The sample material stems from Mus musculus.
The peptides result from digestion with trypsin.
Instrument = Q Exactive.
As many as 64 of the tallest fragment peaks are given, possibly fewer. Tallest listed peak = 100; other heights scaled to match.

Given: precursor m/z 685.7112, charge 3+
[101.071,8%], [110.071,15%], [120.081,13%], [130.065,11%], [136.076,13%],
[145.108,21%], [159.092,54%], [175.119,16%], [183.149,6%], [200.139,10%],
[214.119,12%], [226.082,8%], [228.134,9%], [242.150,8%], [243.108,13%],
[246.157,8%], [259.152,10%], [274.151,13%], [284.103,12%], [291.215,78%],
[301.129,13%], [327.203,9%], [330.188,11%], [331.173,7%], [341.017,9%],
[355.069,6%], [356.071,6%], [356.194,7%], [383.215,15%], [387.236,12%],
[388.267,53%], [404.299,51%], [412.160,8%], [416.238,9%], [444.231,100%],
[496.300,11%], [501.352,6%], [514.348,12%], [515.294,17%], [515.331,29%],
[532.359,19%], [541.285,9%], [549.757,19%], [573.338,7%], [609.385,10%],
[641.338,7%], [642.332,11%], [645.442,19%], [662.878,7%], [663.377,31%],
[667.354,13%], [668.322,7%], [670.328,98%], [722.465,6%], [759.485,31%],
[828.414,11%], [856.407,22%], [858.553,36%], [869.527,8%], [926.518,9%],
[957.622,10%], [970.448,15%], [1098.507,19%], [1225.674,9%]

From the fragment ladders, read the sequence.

The precursor ion (m/z 685.7112, charge 3+) has a neutral mass of 2054.112 Da.

We read the y series from the C-terminus, starting from water plus a proton (19.018):
y1 291.215: +272.197 = K(+144.10)
y2 404.299: +113.084 = L/I
y3 532.359: +128.060 = Q
y4 645.442: +113.083 = L/I
y5 759.485: +114.043 = N
y6 858.553: +99.068 = V
y7 957.622: +99.069 = V
End of the y ladder to MH+: 1097.50 = a gap that this step does not resolve

The b series is read from the N-terminus and starts from a proton (1.007):
b1 259.152: +258.145 = N with the terminal +144.10
b2 330.188: +71.036 = A
b3 444.231: +114.043 = N
b4 541.285: +97.054 = P
b5 670.328: +129.043 = E
b6 856.407: +186.079 = W
b7 970.448: +114.041 = N
b8 1098.507: +128.059 = Q

Peptide matched to the spectrum: [+144.1021]-NANPEWNQVVNLQIK[+144.1021], computed mass 2054.115 Da. Telling L from I takes more than these masses.

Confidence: confident
Explained peaks: b3 (444.231); b5 (670.328); y1 (291.215); immonium W (159.092); y2 (404.299); y6 (858.553); y5 (759.485); y3-17 (515.331); b6 (856.407); cleaved tag (145.108); y3 (532.359); y4 (645.442); b8 (1098.507); b7 (970.448); int NQ (243.108); int WN (301.129); y3-18 (514.348); int VN (214.119); b2 (330.188); a6 (828.414); a5 (642.332); int QV-28 (200.139); y7 (957.622); b1 (259.152); a3 (416.238); int QVV (327.203); b4 (541.285); int QV (228.134); int LQ (242.150); immonium Q (101.071); int NLQ (356.194)